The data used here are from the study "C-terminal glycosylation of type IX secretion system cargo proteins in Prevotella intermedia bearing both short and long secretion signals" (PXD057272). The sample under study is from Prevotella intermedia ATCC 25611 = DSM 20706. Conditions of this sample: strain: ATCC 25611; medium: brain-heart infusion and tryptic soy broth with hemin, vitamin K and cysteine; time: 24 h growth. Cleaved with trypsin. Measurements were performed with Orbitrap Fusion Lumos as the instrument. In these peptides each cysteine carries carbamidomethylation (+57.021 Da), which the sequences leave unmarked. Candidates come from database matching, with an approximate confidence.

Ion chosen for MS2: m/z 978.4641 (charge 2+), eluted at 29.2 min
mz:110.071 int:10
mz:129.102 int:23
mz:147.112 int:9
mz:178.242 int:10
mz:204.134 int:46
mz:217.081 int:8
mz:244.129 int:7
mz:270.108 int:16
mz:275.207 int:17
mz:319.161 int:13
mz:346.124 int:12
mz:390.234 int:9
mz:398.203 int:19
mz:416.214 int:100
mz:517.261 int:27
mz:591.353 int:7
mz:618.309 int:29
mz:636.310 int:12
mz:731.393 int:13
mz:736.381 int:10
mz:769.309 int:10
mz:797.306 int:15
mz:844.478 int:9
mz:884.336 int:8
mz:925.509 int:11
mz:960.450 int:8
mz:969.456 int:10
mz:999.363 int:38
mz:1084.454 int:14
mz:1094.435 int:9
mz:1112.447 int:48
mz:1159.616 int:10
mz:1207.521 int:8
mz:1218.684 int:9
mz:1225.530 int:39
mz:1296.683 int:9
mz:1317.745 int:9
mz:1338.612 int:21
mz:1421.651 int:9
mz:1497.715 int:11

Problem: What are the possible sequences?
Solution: ASEENEHSDIIITTPDGK, almost certain, 99%

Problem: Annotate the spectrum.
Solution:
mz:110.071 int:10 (imm(H))
mz:129.102 int:23 (y1-H2O)
mz:147.112 int:9 (y1)
mz:178.242 int:10 (?)
mz:204.134 int:46 (y2)
mz:217.081 int:8 (internal SE)
mz:244.129 int:7 (?)
mz:270.108 int:16 (b3-H2O)
mz:275.207 int:17 (?)
mz:319.161 int:13 (y3)
mz:346.124 int:12 (internal SEE)
mz:390.234 int:9 (?)
mz:398.203 int:19 (y4-H2O)
mz:416.214 int:100 (y4)
mz:517.261 int:27 (y5)
mz:591.353 int:7 (?)
mz:618.309 int:29 (y6)
mz:636.310 int:12 (?)
mz:731.393 int:13 (y7)
mz:736.381 int:10 (?)
mz:769.309 int:10 (a7)
mz:797.306 int:15 (b7)
mz:844.478 int:9 (y8)
mz:884.336 int:8 (b8)
mz:925.509 int:11 (?)
mz:960.450 int:8 (?)
mz:969.456 int:10 (parent-H2O++)
mz:999.363 int:38 (b9)
mz:1084.454 int:14 (a10)
mz:1094.435 int:9 (b10-H2O)
mz:1112.447 int:48 (b10)
mz:1159.616 int:10 (y11)
mz:1207.521 int:8 (b11-H2O)
mz:1218.684 int:9 (?)
mz:1225.530 int:39 (b11)
mz:1296.683 int:9 (y12)
mz:1317.745 int:9 (?)
mz:1338.612 int:21 (b12)
mz:1421.651 int:9 (b13-H2O)
mz:1497.715 int:11 (?)